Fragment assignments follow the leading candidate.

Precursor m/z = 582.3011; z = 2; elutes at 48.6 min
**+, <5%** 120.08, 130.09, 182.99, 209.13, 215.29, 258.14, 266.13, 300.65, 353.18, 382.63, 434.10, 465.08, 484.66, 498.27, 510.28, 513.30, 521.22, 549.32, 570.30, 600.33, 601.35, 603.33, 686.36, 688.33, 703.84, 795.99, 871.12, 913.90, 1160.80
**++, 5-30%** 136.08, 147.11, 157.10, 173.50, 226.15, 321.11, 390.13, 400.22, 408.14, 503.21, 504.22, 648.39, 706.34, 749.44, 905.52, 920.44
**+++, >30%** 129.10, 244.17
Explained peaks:
147.11: y1 +K
244.17: y2 +P
258.14: y5²⁺ +GVD
321.11: b2 +[Formyl]-YE
408.14: b3 +S
521.22: b4 +L
706.34: b6 +KG
920.44: b8 +VD
129.10: y1-H2O
130.09: y1-NH3
226.15: y2-H2O
390.13: b3-H2O
503.21: b4-H2O
688.33: b6-H2O
157.10: internal-GV
400.22: internal-KGVD
136.08: immonium Y
Rank 1: [Formyl]-YESLKGVDPK (90%)
PTMs: formylation on the N-terminus
Formula: C52H82N12O18
Mass error: +0.6 ppm
Intensity explained: 69%
Cleavages seen: 7 of 9
Stretches of unproven order: Y1-E2, V7-D8

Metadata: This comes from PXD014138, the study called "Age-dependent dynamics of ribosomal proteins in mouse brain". In terms of species, the sample is from Mus musculus. Conditions of this sample: strain: CD-1 IGS. Cleavage enzyme: trypsin. The spectra were recorded on Orbitrap Fusion.